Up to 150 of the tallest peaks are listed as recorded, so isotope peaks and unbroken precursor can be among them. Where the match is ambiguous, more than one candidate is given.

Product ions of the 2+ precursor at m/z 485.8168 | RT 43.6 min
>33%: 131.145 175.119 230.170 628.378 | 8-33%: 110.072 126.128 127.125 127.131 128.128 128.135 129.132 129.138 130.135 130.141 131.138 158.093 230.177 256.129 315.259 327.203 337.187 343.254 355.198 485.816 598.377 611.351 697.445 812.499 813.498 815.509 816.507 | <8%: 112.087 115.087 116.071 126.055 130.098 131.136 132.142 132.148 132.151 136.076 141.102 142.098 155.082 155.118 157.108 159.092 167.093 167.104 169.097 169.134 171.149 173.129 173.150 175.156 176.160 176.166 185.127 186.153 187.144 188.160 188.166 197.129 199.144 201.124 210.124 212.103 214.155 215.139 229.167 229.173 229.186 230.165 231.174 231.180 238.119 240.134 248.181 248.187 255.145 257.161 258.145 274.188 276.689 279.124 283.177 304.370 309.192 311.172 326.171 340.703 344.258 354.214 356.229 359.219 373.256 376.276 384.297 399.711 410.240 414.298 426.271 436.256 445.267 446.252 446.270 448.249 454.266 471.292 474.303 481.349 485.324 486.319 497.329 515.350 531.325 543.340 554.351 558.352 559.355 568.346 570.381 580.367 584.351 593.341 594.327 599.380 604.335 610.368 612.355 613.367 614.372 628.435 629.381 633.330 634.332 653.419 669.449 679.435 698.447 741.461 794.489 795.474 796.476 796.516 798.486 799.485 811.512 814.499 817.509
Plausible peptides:
1. (tmt)-IPGTVVR [confident, 99%]
Chemical formula: C41[13C]4H80N11[15N]O11 | Calculated monoisotopic mass: 969.6174 Da | Share of listed intensity explained: 70% | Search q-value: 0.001 | Neutral mass: 969.619 Da
Marked peaks: 175.119 [y1], 274.188 [y2], 373.256 [y3], 474.303 [y4], 531.325 [y5], 628.378 [y6], 343.254 [b1], 497.329 [b3], 598.377 [b4], 697.445 [b5], 796.516 [b6], 157.108 [y1-H2O], 158.093 [y1-NH3], 257.161 [y2-NH3], 356.229 [y3-NH3], 610.368 [y6-H2O], 611.351 [y6-NH3], 580.367 [b4-H2O], 679.435 [b5-H2O], 315.259 [a1], 570.381 [a4], 669.449 [a5], 485.816 [precursor++], 238.119 [int(PGT-H2O)], 240.134 [int(GTV-H2O)], 256.129 [int(PGT)], 258.145 [int(GTV)], 355.198 [int(PGTV)], 454.266 [int(PGTVV)], 112.087 [immonium R-NH3], 230.170 [whole tag], 126.128 [tag reporter], 127.125 [tag reporter], 127.131 [tag reporter], 128.128 [tag reporter], 128.135 [tag reporter], 129.132 [tag reporter], 129.138 [tag reporter], 130.135 [tag reporter], 130.141 [tag reporter], 131.136 [tag reporter], 131.138 [tag reporter], 131.145 [tag reporter], 132.142 [tag reporter isotope], 132.148 [tag reporter isotope], 231.174 [whole tag isotope], 344.258 [b1 isotope], 486.319 [precursor++ isotope], 599.380 [b4 isotope], 612.355 [y6-NH3 isotope], 629.381 [y6 isotope], 698.447 [b5 isotope]

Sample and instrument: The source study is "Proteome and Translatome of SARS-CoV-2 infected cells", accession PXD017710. This sample is of Homo sapiens origin. Recorded for this sample: run type: fraction series; material: cells; fraction: 6. Digestion protease: trypsin. Instrument used: Q Exactive HF. Fragmentation used: HCD.